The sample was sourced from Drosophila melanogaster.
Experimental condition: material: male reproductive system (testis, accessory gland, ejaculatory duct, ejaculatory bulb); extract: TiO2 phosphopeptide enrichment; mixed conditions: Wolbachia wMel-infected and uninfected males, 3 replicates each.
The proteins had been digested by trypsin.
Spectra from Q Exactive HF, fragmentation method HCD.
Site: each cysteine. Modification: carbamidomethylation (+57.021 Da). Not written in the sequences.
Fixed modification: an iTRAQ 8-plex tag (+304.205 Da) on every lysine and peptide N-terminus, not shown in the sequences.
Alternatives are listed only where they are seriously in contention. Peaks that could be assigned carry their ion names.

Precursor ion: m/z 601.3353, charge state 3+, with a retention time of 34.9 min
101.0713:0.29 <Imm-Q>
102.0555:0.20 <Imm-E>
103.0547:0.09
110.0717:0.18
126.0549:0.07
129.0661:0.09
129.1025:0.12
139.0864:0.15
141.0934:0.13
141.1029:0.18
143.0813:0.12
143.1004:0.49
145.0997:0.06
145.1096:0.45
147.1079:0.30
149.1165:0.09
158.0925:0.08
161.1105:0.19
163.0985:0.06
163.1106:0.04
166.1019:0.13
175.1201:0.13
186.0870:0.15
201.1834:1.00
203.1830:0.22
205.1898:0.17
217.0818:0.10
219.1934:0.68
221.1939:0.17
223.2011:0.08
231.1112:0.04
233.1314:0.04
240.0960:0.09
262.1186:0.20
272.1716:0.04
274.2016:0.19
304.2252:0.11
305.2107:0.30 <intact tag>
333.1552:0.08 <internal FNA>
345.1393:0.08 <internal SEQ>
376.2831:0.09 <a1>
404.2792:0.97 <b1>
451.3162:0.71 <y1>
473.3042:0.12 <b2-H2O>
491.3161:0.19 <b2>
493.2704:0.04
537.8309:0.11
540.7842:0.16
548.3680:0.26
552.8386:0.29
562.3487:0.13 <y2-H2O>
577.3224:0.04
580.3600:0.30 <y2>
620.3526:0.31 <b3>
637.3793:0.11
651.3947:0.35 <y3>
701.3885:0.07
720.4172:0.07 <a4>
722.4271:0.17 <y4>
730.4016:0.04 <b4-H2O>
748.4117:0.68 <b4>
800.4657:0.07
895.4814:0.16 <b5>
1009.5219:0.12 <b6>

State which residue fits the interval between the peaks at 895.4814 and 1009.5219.
Spacing 114.0405 -> asparagine (N), residue mass 114.0429.

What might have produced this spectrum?
VSEQFNAAAEK [99%]

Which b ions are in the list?
b1, b2, b3, b4, b5 and b6.